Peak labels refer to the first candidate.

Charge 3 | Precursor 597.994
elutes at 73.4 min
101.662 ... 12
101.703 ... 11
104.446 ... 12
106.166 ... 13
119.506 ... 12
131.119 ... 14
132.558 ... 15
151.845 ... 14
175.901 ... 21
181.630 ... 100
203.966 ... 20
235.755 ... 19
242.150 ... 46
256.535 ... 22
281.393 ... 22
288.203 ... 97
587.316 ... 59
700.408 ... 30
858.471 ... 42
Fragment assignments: 288.203 y2 | 587.316 y5 | 242.150 b2 | 858.471 y8 | 700.408 y6
Interpretation: IQIGHSGLQGTLSPDLR (90%)
Share of listed intensity explained: 47%
Observed mass: 1790.960 Da

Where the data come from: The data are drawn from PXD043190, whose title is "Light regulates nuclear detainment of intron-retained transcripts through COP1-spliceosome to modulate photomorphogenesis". The sample originates from Arabidopsis thaliana. Conditions of this sample: genotype: DCS1 overexpression (YFP tag); treatment: immunoprecipitation bait DCS1 (YFP tag). Proteins were digested with trypsin. MS2 spectra: HCD, acquired on Orbitrap Fusion.